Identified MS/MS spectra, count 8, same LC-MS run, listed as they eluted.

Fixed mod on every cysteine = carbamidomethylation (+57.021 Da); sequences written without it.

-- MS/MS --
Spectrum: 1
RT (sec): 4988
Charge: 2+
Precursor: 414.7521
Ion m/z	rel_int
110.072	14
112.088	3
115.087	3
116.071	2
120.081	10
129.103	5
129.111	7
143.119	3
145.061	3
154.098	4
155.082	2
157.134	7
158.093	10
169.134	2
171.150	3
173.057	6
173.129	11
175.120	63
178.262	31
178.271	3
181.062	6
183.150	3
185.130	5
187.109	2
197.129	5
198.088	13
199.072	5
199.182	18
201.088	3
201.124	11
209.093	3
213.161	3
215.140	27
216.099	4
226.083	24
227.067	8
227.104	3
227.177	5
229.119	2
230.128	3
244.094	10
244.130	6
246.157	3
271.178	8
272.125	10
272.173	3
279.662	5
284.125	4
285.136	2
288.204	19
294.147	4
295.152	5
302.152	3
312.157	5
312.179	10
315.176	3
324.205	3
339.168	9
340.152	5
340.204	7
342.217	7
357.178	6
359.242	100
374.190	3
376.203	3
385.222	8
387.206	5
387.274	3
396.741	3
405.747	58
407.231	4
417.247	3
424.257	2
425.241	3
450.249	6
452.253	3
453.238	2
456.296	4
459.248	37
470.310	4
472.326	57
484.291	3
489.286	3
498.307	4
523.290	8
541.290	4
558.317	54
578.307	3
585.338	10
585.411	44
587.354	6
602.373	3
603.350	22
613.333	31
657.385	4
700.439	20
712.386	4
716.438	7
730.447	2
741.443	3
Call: QDLIAIR - 99%
Calculated mass: 827.4865 Da
Precursor mass error: +3.8 ppm
Matched intensity: 51%
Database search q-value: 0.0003
Order taken from the database: none
Marked peaks:
ion	m/z
y1	175.12
y2	288.20
y3	359.24
y4	472.33
y5	585.41
y6	700.44
b2	244.09
b3	357.18
y1-NH3	158.09
y2-NH3	271.18
y3-NH3	342.22
b2-H2O	226.08
b2-NH3	227.07
b3-H2O	339.17
b3-NH3	340.15
b4-H2O	452.25
b4-NH3	453.24
b5-H2O	523.29
a2	216.10
prec-H2O 2+	405.75
int. IA-CO	157.13
int. IA	185.13
int. LI-CO	199.18
int. DL-CO	201.12
int. LI	227.18
int. DL	229.12
imm(R-NH3)	112.09

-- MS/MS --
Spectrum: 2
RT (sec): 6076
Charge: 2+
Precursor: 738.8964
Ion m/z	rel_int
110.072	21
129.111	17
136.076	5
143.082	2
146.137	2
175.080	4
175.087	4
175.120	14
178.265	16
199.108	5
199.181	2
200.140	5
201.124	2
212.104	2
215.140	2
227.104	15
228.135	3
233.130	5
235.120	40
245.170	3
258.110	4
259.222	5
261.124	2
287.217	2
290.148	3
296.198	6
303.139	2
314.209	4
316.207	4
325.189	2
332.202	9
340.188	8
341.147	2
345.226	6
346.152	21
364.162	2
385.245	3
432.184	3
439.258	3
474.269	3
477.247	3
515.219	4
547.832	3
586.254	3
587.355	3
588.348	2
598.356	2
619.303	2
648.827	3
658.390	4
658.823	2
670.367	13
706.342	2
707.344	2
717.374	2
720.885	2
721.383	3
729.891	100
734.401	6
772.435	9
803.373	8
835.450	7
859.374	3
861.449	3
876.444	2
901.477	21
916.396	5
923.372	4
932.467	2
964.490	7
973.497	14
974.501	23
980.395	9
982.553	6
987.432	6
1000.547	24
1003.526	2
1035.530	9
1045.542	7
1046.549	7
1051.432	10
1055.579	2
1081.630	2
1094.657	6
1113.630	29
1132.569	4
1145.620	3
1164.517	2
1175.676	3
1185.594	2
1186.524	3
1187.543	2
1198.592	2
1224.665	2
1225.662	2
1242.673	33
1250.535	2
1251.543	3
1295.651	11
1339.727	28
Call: HPEIVENALEAVR - 99%
Calculated mass: 1475.7732 Da
Precursor mass error: +3.4 ppm
Matched intensity: 55%
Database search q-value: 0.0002
Order taken from the database: A11-V12
Marked peaks:
ion	m/z
y1	175.12
y3	345.23
y4	474.27
y5	587.36
y6	658.39
y7	772.44
y8	901.48
y9	1000.55
y10	1113.63
y11	1242.67
y12	1339.73
y12 2+	670.37
b2	235.12
b3	364.16
b4	477.25
b9	1003.53
b10	1132.57
y11-H2O	1224.67
b3-H2O	346.15
b11-H2O	1185.59
prec-H2O 2+	729.89
int. PE-CO	199.11
int. PE	227.10
int. PEI	340.19
int. PEIV	439.26
imm(H)	110.07
y11-H2O 13C	1225.66

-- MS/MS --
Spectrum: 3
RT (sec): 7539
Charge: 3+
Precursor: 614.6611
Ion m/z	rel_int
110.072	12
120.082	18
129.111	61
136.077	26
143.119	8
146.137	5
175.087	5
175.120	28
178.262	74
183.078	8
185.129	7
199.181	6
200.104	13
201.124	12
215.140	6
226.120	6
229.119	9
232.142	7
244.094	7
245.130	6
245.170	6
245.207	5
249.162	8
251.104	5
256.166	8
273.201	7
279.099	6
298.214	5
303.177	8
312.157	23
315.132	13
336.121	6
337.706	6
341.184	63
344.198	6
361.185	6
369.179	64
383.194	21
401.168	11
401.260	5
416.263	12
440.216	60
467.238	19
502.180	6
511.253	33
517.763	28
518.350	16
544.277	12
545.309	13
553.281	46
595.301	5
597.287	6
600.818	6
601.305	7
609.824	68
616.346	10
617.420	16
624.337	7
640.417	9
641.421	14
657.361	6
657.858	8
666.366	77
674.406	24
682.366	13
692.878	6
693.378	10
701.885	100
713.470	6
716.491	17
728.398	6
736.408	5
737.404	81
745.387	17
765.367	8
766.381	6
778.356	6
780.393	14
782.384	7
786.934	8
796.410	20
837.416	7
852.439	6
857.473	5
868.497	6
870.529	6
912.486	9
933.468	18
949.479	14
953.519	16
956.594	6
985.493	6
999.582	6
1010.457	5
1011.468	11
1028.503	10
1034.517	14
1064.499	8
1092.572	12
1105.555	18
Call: [Gln->pyro-Glu]-QSGLAALIATHNHELAGR - 99%
Calculated mass: 1840.9544 Da
Precursor mass error: +3.8 ppm
Matched intensity: 55%
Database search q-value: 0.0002
Order taken from the database: Q1-L4
Marked peaks:
ion	m/z
y1	175.12
y2	232.14
y3	303.18
y4	416.26
y5	545.31
y6	682.37
y7	796.41
y8	933.47
y8 2+	467.24
y9	1034.52
y9 2+	517.76
y10	1105.56
y10 2+	553.28
y11 2+	609.82
y12 2+	666.37
y13 2+	701.89
y14 2+	737.40
b4	369.18
b5	440.22
b6	511.25
b7	624.34
y10-H2O 2+	544.28
y11-H2O 2+	600.82
y11-NH3 2+	601.31
y12-H2O 2+	657.36
y12-NH3 2+	657.86
y13-H2O 2+	692.88
y14-H2O 2+	728.40
a4	341.18
int. LA	185.13
int. LAA	256.17
int. ALI	298.21
imm(H)	110.07
y13-H2O 2+ 13C	693.38

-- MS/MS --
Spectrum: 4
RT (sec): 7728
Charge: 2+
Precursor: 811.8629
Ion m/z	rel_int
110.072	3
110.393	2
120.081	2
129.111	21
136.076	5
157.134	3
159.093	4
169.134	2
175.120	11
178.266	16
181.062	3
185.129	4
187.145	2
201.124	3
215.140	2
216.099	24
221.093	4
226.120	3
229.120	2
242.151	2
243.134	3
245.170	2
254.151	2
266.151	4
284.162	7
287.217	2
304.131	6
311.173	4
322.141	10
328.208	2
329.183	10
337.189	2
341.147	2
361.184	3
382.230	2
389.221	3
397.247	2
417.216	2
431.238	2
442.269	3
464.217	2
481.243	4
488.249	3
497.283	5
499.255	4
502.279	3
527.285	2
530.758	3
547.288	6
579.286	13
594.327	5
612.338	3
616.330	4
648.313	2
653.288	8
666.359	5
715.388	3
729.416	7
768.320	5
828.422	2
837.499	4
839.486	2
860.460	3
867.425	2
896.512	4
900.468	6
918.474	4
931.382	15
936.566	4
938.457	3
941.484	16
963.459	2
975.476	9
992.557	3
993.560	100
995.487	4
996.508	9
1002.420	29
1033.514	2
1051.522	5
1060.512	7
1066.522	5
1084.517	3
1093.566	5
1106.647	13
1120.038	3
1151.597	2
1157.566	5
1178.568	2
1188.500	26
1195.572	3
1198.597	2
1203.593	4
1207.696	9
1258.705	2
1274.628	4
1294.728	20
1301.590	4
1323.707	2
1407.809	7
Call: YGTLWAYDYEGER - 99%
Calculated mass: 1621.7049 Da
Precursor mass error: +3.9 ppm
Matched intensity: 21%
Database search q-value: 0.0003
Order taken from the database: Y1-G2, Y9-E10, G11-E12
Marked peaks:
ion	m/z
y1	175.12
y3	361.18
y5	653.29
y6	768.32
y7	931.38
y8	1002.42
y9	1188.50
y10	1301.59
b2	221.09
b3	322.14
b3-H2O	304.13
b4-H2O	417.22
imm(Y)	136.08
imm(W)	159.09

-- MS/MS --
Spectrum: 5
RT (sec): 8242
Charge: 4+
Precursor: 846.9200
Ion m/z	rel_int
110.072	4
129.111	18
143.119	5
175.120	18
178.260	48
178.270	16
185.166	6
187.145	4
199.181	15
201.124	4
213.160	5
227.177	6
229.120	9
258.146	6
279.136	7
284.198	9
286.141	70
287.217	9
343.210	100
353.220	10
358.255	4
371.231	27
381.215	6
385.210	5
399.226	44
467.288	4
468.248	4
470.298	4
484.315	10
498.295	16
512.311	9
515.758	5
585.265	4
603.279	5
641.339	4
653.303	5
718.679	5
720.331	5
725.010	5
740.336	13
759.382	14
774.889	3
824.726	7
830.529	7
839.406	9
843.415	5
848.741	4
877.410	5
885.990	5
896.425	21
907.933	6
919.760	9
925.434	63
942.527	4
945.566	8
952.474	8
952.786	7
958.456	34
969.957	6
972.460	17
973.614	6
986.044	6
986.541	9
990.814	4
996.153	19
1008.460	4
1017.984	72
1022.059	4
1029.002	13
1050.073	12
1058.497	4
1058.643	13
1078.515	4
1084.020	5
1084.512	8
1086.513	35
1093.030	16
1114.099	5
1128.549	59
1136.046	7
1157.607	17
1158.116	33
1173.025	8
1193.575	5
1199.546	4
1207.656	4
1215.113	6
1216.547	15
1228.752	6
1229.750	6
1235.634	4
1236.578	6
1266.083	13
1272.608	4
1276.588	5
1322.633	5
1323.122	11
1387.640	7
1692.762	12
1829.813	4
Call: IDGLLVSGSASNVHPSLYGAEATDRDGPFDPAR - 90%
Calculated mass: 3383.6382 Da
Precursor mass error: +3.7 ppm
Matched intensity: 50%
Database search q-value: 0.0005
Order taken from the database: I1-D2, S9-A10, S11-N12, P15-D24, R25-D26, G27-D30, P31-A32
Marked peaks:
ion	m/z
y1	175.12
y3	343.21
y7	759.38
y9 2+	515.76
y19 2+	1017.98
y20 2+	1086.51
y21 2+	1136.05
y23 2+	1236.58
y23 3+	824.73
y25 3+	877.41
y26 3+	896.43
y27 2+	1387.64
y27 3+	925.43
y28 3+	958.46
y29 3+	996.15
b2	229.12
b3	286.14
b4	399.23
b5	512.31
b4-H2O	381.22
a2	201.12
a3	258.15
a4	371.23
a5	484.32
int. LV-CO	185.17
int. LL-CO	199.18
int. LV	213.16
int. LL	227.18
int. GLL	284.20
imm(H)	110.07

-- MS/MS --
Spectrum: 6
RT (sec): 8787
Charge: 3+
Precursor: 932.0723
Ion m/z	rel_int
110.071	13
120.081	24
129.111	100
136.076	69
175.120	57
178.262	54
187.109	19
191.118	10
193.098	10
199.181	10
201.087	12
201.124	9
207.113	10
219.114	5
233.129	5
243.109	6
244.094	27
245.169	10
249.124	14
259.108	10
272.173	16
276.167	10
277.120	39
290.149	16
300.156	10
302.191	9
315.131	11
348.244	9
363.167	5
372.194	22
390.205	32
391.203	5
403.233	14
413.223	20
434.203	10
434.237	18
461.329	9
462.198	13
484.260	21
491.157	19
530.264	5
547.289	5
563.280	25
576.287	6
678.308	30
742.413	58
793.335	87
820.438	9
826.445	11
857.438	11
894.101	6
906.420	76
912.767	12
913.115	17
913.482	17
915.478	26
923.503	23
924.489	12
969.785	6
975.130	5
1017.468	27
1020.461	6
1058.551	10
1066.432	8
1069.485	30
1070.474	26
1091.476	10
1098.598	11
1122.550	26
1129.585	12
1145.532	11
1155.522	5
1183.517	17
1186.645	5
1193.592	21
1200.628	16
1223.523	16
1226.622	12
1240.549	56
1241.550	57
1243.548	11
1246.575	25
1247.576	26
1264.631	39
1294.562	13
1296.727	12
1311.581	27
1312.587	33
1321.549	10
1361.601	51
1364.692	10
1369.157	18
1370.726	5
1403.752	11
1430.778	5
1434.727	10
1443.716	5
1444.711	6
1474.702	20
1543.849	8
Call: GDAFALNM[Oxidation]NDPTGYAGNYLDDESATR - 98%
Calculated mass: 2793.1824 Da
Precursor mass error: +4.5 ppm
Matched intensity: 37%
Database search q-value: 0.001
Order taken from the database: G1-A3, F4-A5, L6-Y14, S23-A24
Marked peaks:
ion	m/z
y1	175.12
y2	276.17
y4	434.24
y5	563.28
y6	678.31
y7	793.34
y8	906.42
y9	1069.49
y10	1183.52
y11	1240.55
y12	1311.58
b3	244.09
b5	462.20
y11-NH3	1223.52
y12-NH3	1294.56
a5	434.20
int. AGN	243.11
int. NM[Oxidation]ND	491.16
imm(F)	120.08
imm(Y)	136.08
y11 13C	1241.55
y12 13C	1312.59
Probably mixed in: EFLIDTQCDPEIIDR/2 at m/z 932.45, with b2 277.12, y2 290.15, b3 390.21, y3 403.23, y6 742.41, y7 857.44, y8 1017.47, y9 1145.53, y10 1246.58, y11 1361.60

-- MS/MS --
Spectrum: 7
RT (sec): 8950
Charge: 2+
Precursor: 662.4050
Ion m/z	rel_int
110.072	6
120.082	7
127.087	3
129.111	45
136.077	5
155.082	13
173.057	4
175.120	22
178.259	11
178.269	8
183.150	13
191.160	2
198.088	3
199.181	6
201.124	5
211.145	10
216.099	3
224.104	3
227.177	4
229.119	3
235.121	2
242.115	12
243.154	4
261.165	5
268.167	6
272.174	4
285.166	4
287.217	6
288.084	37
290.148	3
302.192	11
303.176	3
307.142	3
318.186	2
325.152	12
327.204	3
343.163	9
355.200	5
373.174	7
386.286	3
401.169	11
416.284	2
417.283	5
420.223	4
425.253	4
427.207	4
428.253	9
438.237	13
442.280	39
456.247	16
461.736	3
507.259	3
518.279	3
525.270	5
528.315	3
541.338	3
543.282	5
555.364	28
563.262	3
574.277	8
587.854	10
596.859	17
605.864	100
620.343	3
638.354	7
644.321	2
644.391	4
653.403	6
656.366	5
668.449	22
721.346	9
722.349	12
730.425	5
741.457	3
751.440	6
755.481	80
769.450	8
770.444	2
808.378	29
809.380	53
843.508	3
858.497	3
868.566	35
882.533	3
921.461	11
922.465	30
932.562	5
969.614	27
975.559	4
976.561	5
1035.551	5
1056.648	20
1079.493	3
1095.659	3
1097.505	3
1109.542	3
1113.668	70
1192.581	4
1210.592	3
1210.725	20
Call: IPGSTLSILPGLR - 99%
Calculated mass: 1322.7922 Da
Precursor mass error: +2.5 ppm
Matched intensity: 58%
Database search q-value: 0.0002
Order taken from the database: P10-L12
Marked peaks:
ion	m/z
y1	175.12
y4	442.28
y5	555.36
y6	668.45
y7	755.48
y8	868.57
y9	969.61
y10	1056.65
y11	1113.67
y12	1210.73
y12 2+	605.86
b2	211.15
b3	268.17
b4	355.20
b5	456.25
b7	656.37
b8	769.45
b9	882.53
y4-NH3	425.25
y11-H2O	1095.66
y12-H2O 2+	596.86
b5-H2O	438.24
b7-H2O	638.35
b8-H2O	751.44
a2	183.15
a4	327.20
a5	428.25
a8	741.46
prec-H2O 2+	653.40
int. PG-CO	127.09
int. PG	155.08
int. IL-CO	199.18
int. LS	201.12
int. PGS-H2O	224.10
int. IL	227.18
int. PGS	242.12
int. PGST	343.16
int. PGSTLS	543.28
Probably mixed in: DGDLLSFFHDR/2 at m/z 661.31, with b2 173.06, b3 288.08, y2 290.15, b4 401.17, y3 427.21, y4 574.28, y5 721.35, y6 808.38, y7 921.46

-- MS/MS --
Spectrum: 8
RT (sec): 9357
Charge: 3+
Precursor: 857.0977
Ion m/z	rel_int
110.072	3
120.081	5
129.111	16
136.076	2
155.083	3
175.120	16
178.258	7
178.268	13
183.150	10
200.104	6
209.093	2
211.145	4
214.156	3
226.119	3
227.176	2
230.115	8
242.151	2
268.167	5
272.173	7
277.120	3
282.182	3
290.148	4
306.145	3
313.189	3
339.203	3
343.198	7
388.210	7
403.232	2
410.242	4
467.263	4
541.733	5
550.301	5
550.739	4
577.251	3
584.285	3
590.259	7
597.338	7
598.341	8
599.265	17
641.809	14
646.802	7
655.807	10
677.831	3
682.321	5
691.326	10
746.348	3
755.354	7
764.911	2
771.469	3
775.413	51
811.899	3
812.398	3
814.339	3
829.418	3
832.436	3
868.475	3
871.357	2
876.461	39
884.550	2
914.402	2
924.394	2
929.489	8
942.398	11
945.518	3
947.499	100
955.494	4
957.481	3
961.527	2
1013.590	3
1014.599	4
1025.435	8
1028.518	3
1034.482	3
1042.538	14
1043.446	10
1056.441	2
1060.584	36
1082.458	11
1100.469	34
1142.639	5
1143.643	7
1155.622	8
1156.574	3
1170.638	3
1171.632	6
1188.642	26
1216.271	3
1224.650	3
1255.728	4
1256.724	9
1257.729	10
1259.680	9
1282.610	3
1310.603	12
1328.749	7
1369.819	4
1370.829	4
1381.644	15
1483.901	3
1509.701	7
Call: FEGLHDDGATGPLAQIATPQFIDR - 99%
Calculated mass: 2568.2609 Da
Precursor mass error: +4.0 ppm
Matched intensity: 72%
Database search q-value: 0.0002
Order taken from the database: F1-E2, G3-H5, P19-Q20
Marked peaks:
ion	m/z
y1	175.12
y2	290.15
y3	403.23
y4	550.30
y6	775.41
y6 2+	388.21
y7	876.46
y8	947.50
y9	1060.58
y10	1188.64
y11	1259.68
b2	277.12
b5	584.29
b7	814.34
b8	871.36
b9	942.40
b10	1043.45
b11	1100.47
b11 2+	550.74
b12 2+	599.27
b13	1310.60
b13 2+	655.81
b14	1381.64
b14 2+	691.33
b15	1509.70
b15 2+	755.35
b16 2+	811.90
y8-H2O	929.49
y10-H2O	1170.64
b9-H2O	924.39
b10-H2O	1025.44
b11-H2O	1082.46
b11-H2O 2+	541.73
b12-H2O 2+	590.26
b13-H2O 2+	646.80
b14-H2O 2+	682.32
b15-H2O 2+	746.35
a3	306.15
a9	914.40
a13	1282.61
int. GP	155.08
int. PL-CO	183.15
int. AQ	200.10
int. PL	211.15
int. QI-CO	214.16
int. PQ	226.12
int. GAT	230.12
int. QI	242.15
int. GPL	268.17
int. PLA	282.18
int. LAQ	313.19
int. GPLA	339.20
int. PLAQ	410.24
imm(H)	110.07
imm(F)	120.08
b16 2+ 13C	812.40

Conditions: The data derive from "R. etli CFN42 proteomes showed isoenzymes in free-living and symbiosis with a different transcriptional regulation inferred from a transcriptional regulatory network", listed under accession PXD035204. Taxon: Rhizobium etli CFN 42. Comparative proteomics of Rhizobium etli CFN42 grown free-living for 6 h in ammonium-succinate minimal medium versus bacteroids isolated from Phaseolus vulgaris nodules at 18 days post-inoculation. Protein profiles were used to identify condition-specific isoenzymes and to infer transcriptional regulatory networks for each state. Cells lysed in urea/CHAPS, reduced, alkylated with IAA, ethanol-precipitated, lysines chemically acetylated, trypsin-digested, SDC removed; nano-LC-MS/MS on Orbitrap, MaxQuant label-free identification. The sample: strain: CFN42; material: bacteroids from root nodules; setting: symbiosis with Phaseolus vulgaris; time: 18 days post-inoculation. Enzyme used for proteolysis: trypsin. Measured on LTQ (HCD).